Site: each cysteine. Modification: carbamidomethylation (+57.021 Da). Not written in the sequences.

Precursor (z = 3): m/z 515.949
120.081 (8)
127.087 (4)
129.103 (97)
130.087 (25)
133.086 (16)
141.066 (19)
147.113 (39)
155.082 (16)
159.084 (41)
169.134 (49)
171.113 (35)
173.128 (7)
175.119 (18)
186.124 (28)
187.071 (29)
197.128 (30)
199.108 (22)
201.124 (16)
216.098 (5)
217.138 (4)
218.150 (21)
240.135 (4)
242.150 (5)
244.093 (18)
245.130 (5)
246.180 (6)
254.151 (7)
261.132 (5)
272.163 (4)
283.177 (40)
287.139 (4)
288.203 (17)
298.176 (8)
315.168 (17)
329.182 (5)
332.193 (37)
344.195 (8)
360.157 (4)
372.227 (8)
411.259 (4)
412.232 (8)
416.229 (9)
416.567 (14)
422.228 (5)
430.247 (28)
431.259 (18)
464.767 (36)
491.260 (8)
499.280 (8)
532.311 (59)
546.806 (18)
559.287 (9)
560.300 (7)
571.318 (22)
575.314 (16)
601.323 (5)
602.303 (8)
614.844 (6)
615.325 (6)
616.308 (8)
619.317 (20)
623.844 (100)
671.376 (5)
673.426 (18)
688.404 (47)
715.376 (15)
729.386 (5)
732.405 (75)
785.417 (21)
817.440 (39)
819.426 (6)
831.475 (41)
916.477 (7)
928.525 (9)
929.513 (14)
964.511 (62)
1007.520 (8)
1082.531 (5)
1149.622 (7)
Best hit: ADLPGKFEGVTVNAK
Probability correct: 0.99
Elemental formula: C69H112N18O22
Calculated mass: 1544.8199 Da
Intensity explained: 50%
Bond coverage: 12 of 14
Taxon: Brucella abortus
Measured neutral mass: 1544.825 Da
Cleavage: one end was not made by the enzyme
Stretches of unproven order: A1-D2, G9-V10
Assigned peaks:
147.113  y1+
218.150  y2+
332.193  y3+
431.259  y4+
532.311  y5+
688.404  y7+
817.440  y8+
964.511  y9+
546.806  y10++
1149.622  y11+
575.314  y11++
623.844  y12++
416.229  y12+++
187.071  b2+
729.386  b7+
129.103  y1-H2O+
130.087  y1-NH3+
201.124  y2-NH3+
315.168  y3-NH3+
671.376  y7-NH3+
614.844  y12-H2O++
615.325  y12-NH3++
272.163  a3+
283.177  internal PGK
430.247  internal PGKF
559.287  internal PGKFE
616.308  internal PGKFEG
120.081  imm. F

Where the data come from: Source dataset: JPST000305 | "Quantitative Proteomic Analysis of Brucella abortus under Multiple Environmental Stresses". This sample is of Brucella abortus origin. Cleaved with trypsin. Recorded on Q Exactive.